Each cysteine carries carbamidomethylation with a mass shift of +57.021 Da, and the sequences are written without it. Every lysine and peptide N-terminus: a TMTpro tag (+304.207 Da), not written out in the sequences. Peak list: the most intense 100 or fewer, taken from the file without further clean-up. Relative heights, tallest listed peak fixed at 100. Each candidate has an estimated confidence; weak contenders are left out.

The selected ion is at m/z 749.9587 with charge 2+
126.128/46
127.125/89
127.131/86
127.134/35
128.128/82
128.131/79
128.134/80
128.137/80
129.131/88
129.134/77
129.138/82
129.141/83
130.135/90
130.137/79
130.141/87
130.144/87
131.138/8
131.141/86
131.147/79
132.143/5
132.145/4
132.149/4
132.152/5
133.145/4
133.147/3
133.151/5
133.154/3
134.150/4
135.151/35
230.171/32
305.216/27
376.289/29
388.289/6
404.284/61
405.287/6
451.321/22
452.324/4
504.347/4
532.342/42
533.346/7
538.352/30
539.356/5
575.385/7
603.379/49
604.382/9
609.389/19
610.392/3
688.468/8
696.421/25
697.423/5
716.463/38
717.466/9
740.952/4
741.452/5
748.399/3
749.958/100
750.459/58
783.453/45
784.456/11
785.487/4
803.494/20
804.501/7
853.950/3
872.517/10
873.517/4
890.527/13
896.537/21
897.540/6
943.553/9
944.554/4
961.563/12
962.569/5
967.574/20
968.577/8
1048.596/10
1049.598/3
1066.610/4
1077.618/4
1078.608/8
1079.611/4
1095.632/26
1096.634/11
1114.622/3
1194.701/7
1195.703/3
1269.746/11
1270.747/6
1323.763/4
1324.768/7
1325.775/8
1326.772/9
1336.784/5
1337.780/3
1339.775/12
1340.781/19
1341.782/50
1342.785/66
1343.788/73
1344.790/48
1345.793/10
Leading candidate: VQALSSASK (confident)
PTMs: only the fixed ones
Calculated monoisotopic mass: 1497.9012 Da
Error: +1.1 ppm
Intensity explained: 86%
Order taken from the database: none
Fragment annotation:
tag reporter	126.128
tag reporter	127.125
tag reporter	127.131
tag reporter	127.134
tag reporter	128.128
tag reporter	128.131
tag reporter	128.134
tag reporter	128.137
tag reporter	129.131
tag reporter	129.134
tag reporter	129.138
tag reporter	129.141
tag reporter	130.135
tag reporter	130.137
tag reporter	130.141
tag reporter	130.144
tag reporter	131.138
tag reporter	131.141
tag reporter	131.147
tag reporter	132.143
tag reporter	132.145
tag reporter	132.149
tag reporter	132.152
tag reporter	133.145
tag reporter	133.147
tag reporter	133.151
tag reporter	133.154
tag reporter	134.150
tag reporter	135.151
intact tag	305.216
a1	376.289
b1	404.284
b1 isotope	405.287
y1	451.321
y1 isotope	452.324
a2	504.347
b2	532.342
b2 isotope	533.346
y2	538.352
y2 isotope	539.356
a3	575.385
b3	603.379
b3 isotope	604.382
y3	609.389
y3 isotope	610.392
a4	688.468
y4	696.421
y4 isotope	697.423
b4	716.463
b4 isotope	717.466
p-H2O(2+)	740.952
p-NH3(2+)	741.452
p(2+)	749.958
p(2+) isotope	750.459
y5	783.453
y5 isotope	784.456
b5-H2O	785.487
b5	803.494
b5 isotope	804.501
b6-H2O	872.517
b6-H2O isotope	873.517
b6	890.527
y6	896.537
y6 isotope	897.540
b7-H2O	943.553
b7-H2O isotope	944.554
b7	961.563
b7 isotope	962.569
y7	967.574
y7 isotope	968.577
b8	1048.596
b8 isotope	1049.598
y8-H2O	1077.618
y8-NH3	1078.608
y8-NH3 isotope	1079.611
y8	1095.632
y8 isotope	1096.634

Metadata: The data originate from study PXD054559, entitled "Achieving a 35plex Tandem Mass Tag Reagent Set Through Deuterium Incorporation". The sample was sourced from Homo sapiens. The sample: material: cells. Protease: trypsin. Fragmentation was carried out by HCD.